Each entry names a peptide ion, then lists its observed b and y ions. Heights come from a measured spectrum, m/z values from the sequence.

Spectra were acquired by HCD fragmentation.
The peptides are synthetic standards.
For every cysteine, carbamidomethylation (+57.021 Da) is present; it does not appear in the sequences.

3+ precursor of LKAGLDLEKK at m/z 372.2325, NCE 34
138.108 0.020 "y2 2+"
147.113 0.520 "y1"
242.186 0.140 "b2"
259.171 0.130 "y4 2+"
275.208 1.000 "y2"
313.223 0.070 "b3"
316.684 0.060 "y5 2+"
370.245 0.140 "b4"
373.226 0.110 "y6 2+"
401.737 0.190 "y7 2+"
404.250 0.480 "y3"
437.256 0.090 "y8 2+"
483.329 0.020 "b5"
501.303 0.080 "y9 2+"
517.334 0.520 "y4"
598.356 0.140 "b6"
632.361 0.880 "y5"
745.445 0.160 "y6"
802.467 0.360 "y7"
873.504 0.200 "y8"

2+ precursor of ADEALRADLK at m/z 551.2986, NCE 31
147.113 0.250 "y1"
187.071 0.110 "b2"
260.197 0.870 "y2"
316.114 0.070 "b3"
375.224 0.010 "y3"
387.151 0.040 "b4"
393.745 0.040 "y7 2+"
421.704 0.010 "b8 2+"
446.261 0.020 "y4"
458.267 0.240 "y8 2+"
515.780 0.090 "y9 2+"
602.362 0.040 "y5"
656.336 0.140 "b6"
715.446 0.060 "y6"
727.373 0.020 "b7"
786.483 0.090 "y7"
842.400 1.000 "b8"
915.526 0.070 "y8"
955.484 0.170 "b9"
1030.553 0.020 "y9"

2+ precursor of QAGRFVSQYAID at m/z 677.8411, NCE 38
134.045 0.030 "y1"
200.103 0.120 "b2"
247.129 0.430 "y2"
257.124 0.040 "b3"
318.166 0.020 "y3"
330.185 0.030 "b6 2+"
373.701 0.130 "b7 2+"
413.226 0.140 "b4"
437.730 0.110 "b8 2+"
519.262 0.040 "b9 2+"
560.294 0.090 "b5"
659.362 0.140 "b6"
746.394 0.260 "b7"
874.453 1.000 "b8"
1037.516 0.260 "b9"
1108.553 0.360 "b10"
1155.579 0.030 "y10"

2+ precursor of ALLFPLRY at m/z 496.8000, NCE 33
182.081 0.020 "y1"
185.128 0.430 "b2"
274.663 0.140 "y4 2+"
298.213 0.150 "b3"
338.182 0.020 "y2"
348.197 0.030 "y5 2+"
451.266 0.030 "y3"
548.319 1.000 "y4"
695.388 0.530 "y5"
808.472 0.500 "y6"

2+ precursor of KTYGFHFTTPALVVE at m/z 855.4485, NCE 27
148.060 0.050 "y1"
247.129 0.240 "y2"
346.197 0.030 "y3"
542.267 0.020 "b9 2+"
590.793 0.020 "b10 2+"
597.303 0.020 "b5"
626.311 0.400 "b11 2+"
627.371 0.050 "y6"
682.854 0.960 "b12 2+"
732.388 1.000 "b13 2+"
734.362 0.030 "b6"
781.922 0.220 "b14 2+"
881.430 0.030 "b7"
982.478 0.020 "b8"
1083.526 0.100 "b9"
1251.616 0.060 "b11"
1364.700 0.070 "b12"
1463.768 0.060 "b13"